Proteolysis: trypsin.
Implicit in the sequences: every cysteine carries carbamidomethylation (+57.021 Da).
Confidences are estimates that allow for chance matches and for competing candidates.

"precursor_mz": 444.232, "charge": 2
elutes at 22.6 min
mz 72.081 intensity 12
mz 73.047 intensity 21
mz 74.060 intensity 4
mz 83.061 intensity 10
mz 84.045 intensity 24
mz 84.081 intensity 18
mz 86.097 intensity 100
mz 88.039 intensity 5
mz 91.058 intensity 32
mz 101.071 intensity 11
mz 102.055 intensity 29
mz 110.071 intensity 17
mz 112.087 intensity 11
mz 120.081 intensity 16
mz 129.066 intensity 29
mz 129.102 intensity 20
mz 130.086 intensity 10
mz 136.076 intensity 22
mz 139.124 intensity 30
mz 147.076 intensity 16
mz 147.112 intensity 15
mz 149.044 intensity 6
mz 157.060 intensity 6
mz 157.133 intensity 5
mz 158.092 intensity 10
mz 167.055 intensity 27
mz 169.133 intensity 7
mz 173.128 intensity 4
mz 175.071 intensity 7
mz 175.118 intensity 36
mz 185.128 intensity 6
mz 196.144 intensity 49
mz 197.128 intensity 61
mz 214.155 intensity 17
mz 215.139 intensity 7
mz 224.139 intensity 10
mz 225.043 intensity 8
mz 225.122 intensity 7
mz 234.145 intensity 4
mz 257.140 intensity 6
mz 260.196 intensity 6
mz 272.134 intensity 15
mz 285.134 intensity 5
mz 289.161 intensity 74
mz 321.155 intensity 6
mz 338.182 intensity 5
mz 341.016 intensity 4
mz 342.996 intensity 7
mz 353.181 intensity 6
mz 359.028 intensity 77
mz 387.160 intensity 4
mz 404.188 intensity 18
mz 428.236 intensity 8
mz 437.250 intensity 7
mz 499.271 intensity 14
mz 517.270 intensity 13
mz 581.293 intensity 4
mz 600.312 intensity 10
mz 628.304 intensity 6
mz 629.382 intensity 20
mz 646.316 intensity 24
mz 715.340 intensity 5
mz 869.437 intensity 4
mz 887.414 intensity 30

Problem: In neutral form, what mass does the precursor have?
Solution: Subtract 1.00728 from the m/z and multiply the result by 2: 886.449 Da.

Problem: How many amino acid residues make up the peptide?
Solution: A total of 7 residues.

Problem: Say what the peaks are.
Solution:
* 175.118 = y1 +R
* 289.161 = y2 +N
* 404.188 = y3 +D
* 517.270 = y4 +I
* 646.316 = y5 +E
* 158.092 = y1-NH3
* 272.134 = y2-NH3
* 387.160 = y3-NH3
* 628.304 = y5-H2O
* 224.139 = b2-H2O
* 225.122 = b2-NH3
* 353.181 = b3-H2O
* 581.293 = b5-H2O
* 101.071 = a1
* 214.155 = a2
* 84.045 = E-H2O immonium
* 86.097 = L/I immonium
* 88.039 = D immonium
* 102.055 = E immonium
* 112.087 = R-NH3 immonium

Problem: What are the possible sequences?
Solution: QIEIDNR - confident, 99%

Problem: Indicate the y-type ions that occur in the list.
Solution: y1, y2, y3, y4 and y5.

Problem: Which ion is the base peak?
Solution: The signal at m/z 86.097 is annotated L/I immonium: the immonium ion of leucine or isoleucine.

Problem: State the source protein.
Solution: small monomeric GTPase (G4VE67), residues 43 to 49.

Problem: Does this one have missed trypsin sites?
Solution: It has none.